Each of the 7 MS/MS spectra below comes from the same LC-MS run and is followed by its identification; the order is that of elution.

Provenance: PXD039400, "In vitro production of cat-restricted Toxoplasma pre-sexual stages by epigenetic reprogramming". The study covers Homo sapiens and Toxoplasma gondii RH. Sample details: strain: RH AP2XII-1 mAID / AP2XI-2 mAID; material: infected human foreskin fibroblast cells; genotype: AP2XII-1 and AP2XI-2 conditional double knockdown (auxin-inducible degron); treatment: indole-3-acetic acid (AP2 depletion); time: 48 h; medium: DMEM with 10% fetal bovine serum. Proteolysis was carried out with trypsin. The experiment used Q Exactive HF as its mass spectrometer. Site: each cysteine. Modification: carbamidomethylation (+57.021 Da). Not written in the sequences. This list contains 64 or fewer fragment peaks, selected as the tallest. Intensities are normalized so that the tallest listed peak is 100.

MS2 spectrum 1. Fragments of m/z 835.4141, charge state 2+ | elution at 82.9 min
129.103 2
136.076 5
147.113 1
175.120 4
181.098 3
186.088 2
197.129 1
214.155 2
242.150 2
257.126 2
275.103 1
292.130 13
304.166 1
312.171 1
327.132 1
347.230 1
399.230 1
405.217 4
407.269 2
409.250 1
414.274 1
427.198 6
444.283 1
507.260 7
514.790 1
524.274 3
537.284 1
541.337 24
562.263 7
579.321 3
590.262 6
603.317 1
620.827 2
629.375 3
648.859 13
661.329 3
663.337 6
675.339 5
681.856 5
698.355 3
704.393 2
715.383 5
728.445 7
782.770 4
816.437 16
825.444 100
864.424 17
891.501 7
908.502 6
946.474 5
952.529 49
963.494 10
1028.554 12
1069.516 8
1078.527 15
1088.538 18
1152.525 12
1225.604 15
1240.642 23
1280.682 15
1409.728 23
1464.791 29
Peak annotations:
mz,ion
129.103,y1-H2O
136.076,imm Y
147.113,y1
275.103,b2-NH3
292.130,b2
347.230,y3
405.217,b3
444.283,y4
541.337,y5
704.393,y6
1152.525,y10
Peptide: YQIIDGEM(ox)YPPTVK
Estimated probability: 90%
Probably mixed in: ANASTFDVSNGVCSLK, 2+, precursor 835.40. Ions: b2 186.088, b3 257.126, y4 507.260, y8 864.424, y9 963.494, y10 1078.527

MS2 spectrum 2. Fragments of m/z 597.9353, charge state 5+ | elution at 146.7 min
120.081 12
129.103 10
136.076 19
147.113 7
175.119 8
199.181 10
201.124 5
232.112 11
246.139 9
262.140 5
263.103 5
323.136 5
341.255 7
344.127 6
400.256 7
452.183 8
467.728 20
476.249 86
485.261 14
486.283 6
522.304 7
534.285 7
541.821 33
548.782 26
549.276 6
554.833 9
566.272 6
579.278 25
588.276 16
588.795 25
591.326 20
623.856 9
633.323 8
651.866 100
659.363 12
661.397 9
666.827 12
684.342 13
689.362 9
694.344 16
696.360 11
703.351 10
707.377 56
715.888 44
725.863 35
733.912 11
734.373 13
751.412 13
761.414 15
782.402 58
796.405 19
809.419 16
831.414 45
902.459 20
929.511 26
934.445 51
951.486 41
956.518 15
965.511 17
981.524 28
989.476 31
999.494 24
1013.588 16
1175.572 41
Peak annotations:
mz,ion
129.103,y1-H2O
136.076,imm Y
147.113,y1
262.140,y2
341.255,b3
541.821,y10²⁺
651.866,y12²⁺
661.397,b12²⁺
707.377,y13-NH3²⁺
715.888,y13²⁺
733.912,b13-H2O²⁺
751.412,y14²⁺
Peptide: KIVPSIKPEDLTYAQGYGGVRPQLIDK
Estimated probability: 90%

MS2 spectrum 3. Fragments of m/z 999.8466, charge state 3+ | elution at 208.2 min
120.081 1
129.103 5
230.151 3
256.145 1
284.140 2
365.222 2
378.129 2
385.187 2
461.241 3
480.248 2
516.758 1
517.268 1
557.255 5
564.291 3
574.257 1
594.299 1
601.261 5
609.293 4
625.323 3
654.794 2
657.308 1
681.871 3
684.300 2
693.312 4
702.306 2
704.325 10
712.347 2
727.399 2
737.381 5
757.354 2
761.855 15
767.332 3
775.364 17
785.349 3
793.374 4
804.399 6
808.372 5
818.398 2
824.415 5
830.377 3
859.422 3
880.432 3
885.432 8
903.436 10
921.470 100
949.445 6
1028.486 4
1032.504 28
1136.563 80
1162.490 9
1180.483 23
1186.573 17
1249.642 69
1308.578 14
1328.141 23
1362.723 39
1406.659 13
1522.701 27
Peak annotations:
mz,ion
120.081,imm F
129.103,y1-H2O
230.151,internal TK
256.145,internal PW-CO
284.140,internal PW
365.222,y3
378.129,internal FDD
385.187,internal PWT
461.241,y8²⁺
480.248,y4
516.758,y9-NH3²⁺
557.255,internal PSKED
564.291,b10-H2O²⁺
601.261,internal PWTTD
609.293,y5
625.323,y11²⁺
681.871,y12²⁺
702.306,internal PWTTDT
704.325,internal PSKEDF
737.381,y6
761.855,b13²⁺
818.398,b14²⁺
824.415,y7
921.470,y8
1032.504,y9-NH3
1136.563,y10
1186.573,y21²⁺
1249.642,y11
1328.141,y23²⁺
1362.723,y12
1522.701,b13
Peptide: ITKPWTTDTTFDDIILSQPSKEDFAK
Estimated probability: 90%

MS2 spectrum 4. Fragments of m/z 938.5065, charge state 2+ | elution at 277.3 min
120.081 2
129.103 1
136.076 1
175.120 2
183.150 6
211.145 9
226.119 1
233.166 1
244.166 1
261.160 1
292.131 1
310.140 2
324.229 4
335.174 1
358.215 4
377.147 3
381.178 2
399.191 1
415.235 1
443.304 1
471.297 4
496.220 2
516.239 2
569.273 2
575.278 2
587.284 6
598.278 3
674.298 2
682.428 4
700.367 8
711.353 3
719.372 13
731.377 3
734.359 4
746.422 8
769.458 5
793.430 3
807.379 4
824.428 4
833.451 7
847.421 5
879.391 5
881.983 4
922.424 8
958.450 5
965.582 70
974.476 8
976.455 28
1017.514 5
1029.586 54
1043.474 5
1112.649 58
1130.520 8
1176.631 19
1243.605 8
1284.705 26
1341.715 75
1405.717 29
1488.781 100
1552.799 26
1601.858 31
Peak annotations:
mz,ion
120.081,imm F
175.120,y1
183.150,a2
211.145,b2
324.229,b3
358.215,internal PIF
377.147,internal FGGD
415.235,internal PIFG
443.304,a4
471.297,b4
587.284,internal PIFGGD
682.428,y6-CH4SO
700.367,b7
746.422,y6
769.458,y7-CH4SO
824.428,y15-H2O²⁺
833.451,y7
965.582,y9-CH4SO
1029.586,y9
1112.649,y10-CH4SO
1176.631,y10
1341.715,y13-CH4SO
1405.717,y13
1488.781,y14-CH4SO
1552.799,y14
Peptide: LPIFGGDFPVSPM(ox)LTLR
Estimated probability: 99%

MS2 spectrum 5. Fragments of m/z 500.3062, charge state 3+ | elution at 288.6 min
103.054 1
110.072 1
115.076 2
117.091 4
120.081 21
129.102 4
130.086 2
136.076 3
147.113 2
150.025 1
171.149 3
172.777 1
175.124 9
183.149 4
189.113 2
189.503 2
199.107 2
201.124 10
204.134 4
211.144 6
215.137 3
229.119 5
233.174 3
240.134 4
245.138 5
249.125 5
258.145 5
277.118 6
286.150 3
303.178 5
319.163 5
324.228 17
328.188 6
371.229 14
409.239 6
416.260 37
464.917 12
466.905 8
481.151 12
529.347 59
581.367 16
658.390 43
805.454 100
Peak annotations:
mz,ion
120.081,imm F
183.149,internal PL-CO
211.144,internal PL
240.134,b2-H2O
249.125,internal FE-CO
258.145,b2
277.118,internal FE
286.150,y2-NH3
303.178,y2
324.228,internal PLL
416.260,y3
529.347,y4
581.367,b5
658.390,y5
805.454,y6
Peptide: EKPLLIFEILQR
Estimated probability: 98%

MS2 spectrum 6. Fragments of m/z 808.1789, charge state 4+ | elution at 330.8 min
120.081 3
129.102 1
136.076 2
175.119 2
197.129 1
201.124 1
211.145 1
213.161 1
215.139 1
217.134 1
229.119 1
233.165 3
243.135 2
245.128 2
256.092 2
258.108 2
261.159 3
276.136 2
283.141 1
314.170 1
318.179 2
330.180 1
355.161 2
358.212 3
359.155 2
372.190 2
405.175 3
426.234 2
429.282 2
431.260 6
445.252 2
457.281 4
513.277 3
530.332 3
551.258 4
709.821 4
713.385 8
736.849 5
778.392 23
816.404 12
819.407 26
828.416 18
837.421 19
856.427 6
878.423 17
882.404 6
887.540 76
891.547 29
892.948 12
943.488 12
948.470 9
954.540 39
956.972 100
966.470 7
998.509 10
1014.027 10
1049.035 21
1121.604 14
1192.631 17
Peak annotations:
mz,ion
120.081,imm F
129.102,y1-H2O
197.129,internal VP
201.124,internal LS
213.161,internal LV
215.139,internal EL-CO
217.134,internal PF-CO
243.135,internal EL
245.128,internal PF
258.108,internal QE
261.159,y2
276.136,b2
314.170,internal ELA
318.179,y3
358.212,internal PFL
359.155,internal ETQ
405.175,b3
431.260,y4
457.281,internal VPFL
530.332,y5
819.407,b14-H2O²⁺
828.416,b14²⁺
887.540,y8
948.470,b16-NH3²⁺
956.972,b16²⁺
1049.035,b18²⁺
Peptide: FQEAKEELSHLLETQELAM(ox)VPFLVLGNK
Estimated probability: 90%

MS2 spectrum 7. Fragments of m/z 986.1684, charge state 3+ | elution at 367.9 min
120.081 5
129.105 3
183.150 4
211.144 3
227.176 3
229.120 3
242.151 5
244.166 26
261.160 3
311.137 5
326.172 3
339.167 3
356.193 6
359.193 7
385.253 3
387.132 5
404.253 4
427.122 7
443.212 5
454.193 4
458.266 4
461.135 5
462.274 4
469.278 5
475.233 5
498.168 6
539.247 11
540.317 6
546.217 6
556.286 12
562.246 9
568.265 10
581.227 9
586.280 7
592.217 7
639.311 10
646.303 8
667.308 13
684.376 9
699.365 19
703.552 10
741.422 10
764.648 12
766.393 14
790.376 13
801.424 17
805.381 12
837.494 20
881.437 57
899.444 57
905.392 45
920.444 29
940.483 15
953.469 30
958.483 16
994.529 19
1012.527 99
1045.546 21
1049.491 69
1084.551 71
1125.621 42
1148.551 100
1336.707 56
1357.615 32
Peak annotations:
mz,ion
227.176,internal LI
229.120,b4²⁺
242.151,internal IQ
244.166,y2
311.137,b3-H2O
356.193,internal IQN
359.193,y3
443.212,internal ELEA
458.266,y4
469.278,internal LIQN
568.265,b5-H2O
586.280,b5
699.365,b6
881.437,b8-H2O
899.444,b8
920.444,y8
994.529,b9-H2O
1012.527,b9
1049.491,y9
1084.551,y10-CH4SO
1125.621,b10
1148.551,y10
Peptide: EAQKELEALIQNLDNVVEDSM(ox)LVDPK
Estimated probability: 90%